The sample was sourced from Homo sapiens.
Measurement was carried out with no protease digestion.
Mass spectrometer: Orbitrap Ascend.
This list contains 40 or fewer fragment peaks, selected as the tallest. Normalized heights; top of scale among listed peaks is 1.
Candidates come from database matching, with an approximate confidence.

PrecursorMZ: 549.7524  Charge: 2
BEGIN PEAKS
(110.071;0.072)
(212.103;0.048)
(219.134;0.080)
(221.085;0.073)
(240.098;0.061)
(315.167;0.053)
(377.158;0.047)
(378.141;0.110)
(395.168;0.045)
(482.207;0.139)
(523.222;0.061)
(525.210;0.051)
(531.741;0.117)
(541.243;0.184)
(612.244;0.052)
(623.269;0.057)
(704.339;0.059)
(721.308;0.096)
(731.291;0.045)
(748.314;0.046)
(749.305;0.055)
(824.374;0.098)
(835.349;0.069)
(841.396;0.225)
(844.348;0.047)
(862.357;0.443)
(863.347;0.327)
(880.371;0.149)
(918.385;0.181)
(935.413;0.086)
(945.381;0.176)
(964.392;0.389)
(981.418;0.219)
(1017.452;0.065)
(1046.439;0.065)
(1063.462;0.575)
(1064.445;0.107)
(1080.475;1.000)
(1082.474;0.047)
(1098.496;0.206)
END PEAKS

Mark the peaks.
- 219.134: y2
- 704.339: y6
- 841.396: y7
- 395.168: b3
- 880.371: b7
- 981.418: b8
- 315.167: y3-H2O
- 824.374: y7-NH3
- 240.098: b2-H2O
- 377.158: b3-H2O
- 378.141: b3-NH3
- 525.210: b4-NH3
- 612.244: b5-NH3
- 748.314: b6-H2O
- 749.305: b6-NH3
- 862.357: b7-H2O
- 863.347: b7-NH3
- 964.392: b8-NH3
- 482.207: b8-H2O++
- 541.243: p-NH3++
- 1098.496: p
- 110.071: immonium H

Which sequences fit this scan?
QEHFSHNTV (99%)

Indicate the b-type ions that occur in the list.
b3, b7 and b8.